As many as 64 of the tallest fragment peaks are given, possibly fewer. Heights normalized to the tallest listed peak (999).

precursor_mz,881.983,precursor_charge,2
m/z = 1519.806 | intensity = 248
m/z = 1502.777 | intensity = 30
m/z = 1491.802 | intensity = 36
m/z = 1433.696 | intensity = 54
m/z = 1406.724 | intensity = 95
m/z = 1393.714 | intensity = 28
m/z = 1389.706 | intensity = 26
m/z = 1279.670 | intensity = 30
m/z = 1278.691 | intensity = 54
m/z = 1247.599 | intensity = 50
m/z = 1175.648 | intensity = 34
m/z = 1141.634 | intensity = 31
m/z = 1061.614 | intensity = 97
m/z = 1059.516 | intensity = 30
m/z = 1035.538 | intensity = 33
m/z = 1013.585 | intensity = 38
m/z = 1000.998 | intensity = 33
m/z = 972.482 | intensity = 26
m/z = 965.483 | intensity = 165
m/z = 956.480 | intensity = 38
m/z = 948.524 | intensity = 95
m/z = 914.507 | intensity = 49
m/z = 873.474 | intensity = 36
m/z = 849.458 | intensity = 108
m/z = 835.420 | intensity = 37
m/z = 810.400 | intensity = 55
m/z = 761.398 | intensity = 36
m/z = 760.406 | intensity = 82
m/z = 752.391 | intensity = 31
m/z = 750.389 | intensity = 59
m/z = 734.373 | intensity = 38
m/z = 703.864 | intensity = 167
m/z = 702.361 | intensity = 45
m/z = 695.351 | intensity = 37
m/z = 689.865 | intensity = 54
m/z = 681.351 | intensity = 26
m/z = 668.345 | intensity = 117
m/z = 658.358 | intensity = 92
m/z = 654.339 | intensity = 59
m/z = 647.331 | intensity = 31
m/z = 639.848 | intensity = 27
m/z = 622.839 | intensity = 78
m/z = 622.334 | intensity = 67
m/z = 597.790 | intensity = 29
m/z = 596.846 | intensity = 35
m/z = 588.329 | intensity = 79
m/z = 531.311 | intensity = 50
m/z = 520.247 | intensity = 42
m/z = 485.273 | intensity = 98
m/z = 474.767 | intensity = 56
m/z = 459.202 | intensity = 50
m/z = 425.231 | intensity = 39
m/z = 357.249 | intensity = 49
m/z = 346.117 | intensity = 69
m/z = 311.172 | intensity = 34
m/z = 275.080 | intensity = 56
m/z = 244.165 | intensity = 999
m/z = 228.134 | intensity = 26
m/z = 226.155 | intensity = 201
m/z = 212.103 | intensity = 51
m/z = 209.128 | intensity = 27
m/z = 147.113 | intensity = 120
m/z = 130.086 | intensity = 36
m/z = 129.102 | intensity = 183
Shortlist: {"KIQDHQVVINC[+57.0215]AIPK": "99%"}
PTMs: carbamidomethylation on C11 | Molecular formula: C77H131N23O22S | Calculated monoisotopic mass: 1761.9560 Da | Cleavages seen: 13 of 14 | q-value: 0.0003
Interpreted peaks:
| m/z | ion |
|---|---|
| 244.165 | y2+ |
| 1519.806 | b13+ |
| 226.155 | y2-H2O+ |
| 129.102 | y1-H2O+ |
| 703.864 | b12++ |
| 147.113 | y1+ |
| 668.345 | b11++ |
| 849.458 | b7+ |
| 485.273 | b4+ |
| 1061.614 | b9+ |
| 948.524 | b8+ |
| 1406.724 | b12+ |
| 760.406 | b13++ |
| 346.117 | NC[+57.0215]A internal |
| 622.334 | b5+ |
| 750.389 | b6+ |
| 275.080 | NC[+57.0215] internal |
| 474.767 | b8++ |
| 1278.691 | y11+ |
| 459.202 | INC[+57.0215]A internal |
| 531.311 | b9++ |
| 914.507 | y8+ |
| 357.249 | y3+ |
| 702.361 | y6+ |
| 425.231 | b7++ |
| 1013.585 | y9+ |
| 695.351 | b12-NH3++ |
| 130.086 | y1-NH3+ |
| 761.398 | y13++ |
| 1491.802 | a13+ |
| 873.474 | parent-NH3++ |
| 1175.648 | b10+ |
| 1141.634 | y10+ |
| 752.391 | y13-H2O++ |
| 1502.777 | b13-NH3+ |
| 1393.714 | y12+ |
| 639.848 | y11++ |
| 228.134 | QV internal |
| 1389.706 | b12-NH3+ |

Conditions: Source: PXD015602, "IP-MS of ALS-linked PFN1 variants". The sample was obtained from Homo sapiens. The peptides result from digestion with trypsin. Instrument: Q Exactive, HCD.